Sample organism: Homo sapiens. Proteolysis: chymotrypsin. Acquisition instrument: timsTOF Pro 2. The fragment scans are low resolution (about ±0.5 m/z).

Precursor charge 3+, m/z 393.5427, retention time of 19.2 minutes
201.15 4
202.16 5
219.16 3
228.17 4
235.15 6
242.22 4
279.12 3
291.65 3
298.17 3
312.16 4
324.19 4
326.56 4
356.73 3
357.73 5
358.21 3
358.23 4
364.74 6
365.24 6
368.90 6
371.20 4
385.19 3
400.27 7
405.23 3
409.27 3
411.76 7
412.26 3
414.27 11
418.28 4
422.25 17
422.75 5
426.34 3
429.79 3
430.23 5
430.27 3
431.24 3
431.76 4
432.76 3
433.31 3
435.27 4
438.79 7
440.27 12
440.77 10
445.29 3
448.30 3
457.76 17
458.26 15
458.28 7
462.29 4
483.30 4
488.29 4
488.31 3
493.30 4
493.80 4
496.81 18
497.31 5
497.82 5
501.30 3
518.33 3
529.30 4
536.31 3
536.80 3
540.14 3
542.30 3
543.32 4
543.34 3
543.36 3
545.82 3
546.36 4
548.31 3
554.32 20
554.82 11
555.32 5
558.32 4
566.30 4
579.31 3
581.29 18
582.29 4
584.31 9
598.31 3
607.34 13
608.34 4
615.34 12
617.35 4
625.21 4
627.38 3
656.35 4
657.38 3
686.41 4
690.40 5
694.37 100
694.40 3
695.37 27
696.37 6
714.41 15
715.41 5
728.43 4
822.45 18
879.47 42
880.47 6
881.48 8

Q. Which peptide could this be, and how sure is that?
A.
  ADLGKSARDVF (near certain)

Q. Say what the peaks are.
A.
y8(2+) 440.27
b9(2+) 457.76
y9(2+) 496.81
y4 536.31
y10(2+) or b6-H2O 554.32
y5 607.34
y5 iso1 608.34
y6 694.37
y7 822.45
y8 879.47
y8 iso1 880.47

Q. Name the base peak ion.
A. m/z 694.37 = y6; the last 6 residues (SARDVF), charge 1+.

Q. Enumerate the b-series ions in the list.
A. b9.

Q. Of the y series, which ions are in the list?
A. y4, y5, y6, y7, y8 and y9.

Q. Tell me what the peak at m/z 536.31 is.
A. It is y4 at m/z 536.31: the last 4 residues (RDVF), charge 1+.